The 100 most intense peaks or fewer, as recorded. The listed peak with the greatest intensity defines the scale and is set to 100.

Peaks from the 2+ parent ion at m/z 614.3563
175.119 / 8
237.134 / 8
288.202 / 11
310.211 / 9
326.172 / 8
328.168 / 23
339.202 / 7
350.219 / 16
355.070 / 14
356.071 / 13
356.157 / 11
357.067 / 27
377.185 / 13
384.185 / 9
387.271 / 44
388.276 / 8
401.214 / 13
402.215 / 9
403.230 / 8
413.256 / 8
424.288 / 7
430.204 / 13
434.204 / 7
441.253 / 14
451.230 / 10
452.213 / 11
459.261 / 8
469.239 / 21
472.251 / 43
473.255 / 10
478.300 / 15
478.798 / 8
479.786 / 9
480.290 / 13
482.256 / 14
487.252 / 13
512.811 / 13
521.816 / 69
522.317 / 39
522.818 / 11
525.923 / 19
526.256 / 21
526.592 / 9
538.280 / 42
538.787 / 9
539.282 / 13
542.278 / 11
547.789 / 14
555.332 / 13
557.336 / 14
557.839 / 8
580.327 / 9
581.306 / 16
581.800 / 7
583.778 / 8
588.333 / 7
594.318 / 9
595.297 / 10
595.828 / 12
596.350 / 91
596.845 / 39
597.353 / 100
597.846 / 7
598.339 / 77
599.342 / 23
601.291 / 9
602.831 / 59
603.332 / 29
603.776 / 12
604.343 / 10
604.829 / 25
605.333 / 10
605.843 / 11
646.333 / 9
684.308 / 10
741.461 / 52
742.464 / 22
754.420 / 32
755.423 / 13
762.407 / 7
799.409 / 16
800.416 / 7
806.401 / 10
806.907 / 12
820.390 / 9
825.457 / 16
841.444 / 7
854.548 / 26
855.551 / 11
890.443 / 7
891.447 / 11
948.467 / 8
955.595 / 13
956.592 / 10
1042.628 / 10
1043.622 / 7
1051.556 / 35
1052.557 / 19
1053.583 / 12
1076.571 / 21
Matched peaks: 175.119 is y1+, 288.202 is y2+, 326.172 is int. PEV, 356.157 is b4-H2O+, 387.271 is y3+, 388.276 is y3+ M+1, 469.239 is b5-H2O+, 478.300 is y8++, 478.798 is y8++ M+1, 487.252 is b5+, 512.811 is y9-H2O++, 521.816 is y9++, 522.317 is y9++ M+1, 522.818 is y9++ M+2, 557.336 is y10++, 557.839 is y10++ M+1, 605.843 is precursor-NH3++, 741.461 is y6+, 742.464 is y6+ M+1, 841.444 is b8+, 854.548 is y7+, 855.551 is y7+ M+1, 955.595 is y8+, 956.592 is y8+ M+1, 1042.628 is y9+, 1053.583 is b10+
Possible peptides:
1) NASTLKPEVIR (prob. 0.99)
Molecular formula: C53H94N16O17; Precursor mass error: -0.2 ppm; Bonds covered: 8 of 10; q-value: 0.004; Residues the ladder does not order: K6-E8

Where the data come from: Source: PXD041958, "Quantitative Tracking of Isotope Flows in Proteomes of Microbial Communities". Sample details: organism: acid mine drainage microbial community; material: biofilm; time: time point 0; setting: laboratory bioreactor, 40 °C, aerobic. The enzyme used for digestion was trypsin. MS2 spectra: CID, acquired on LTQ Orbitrap Velos.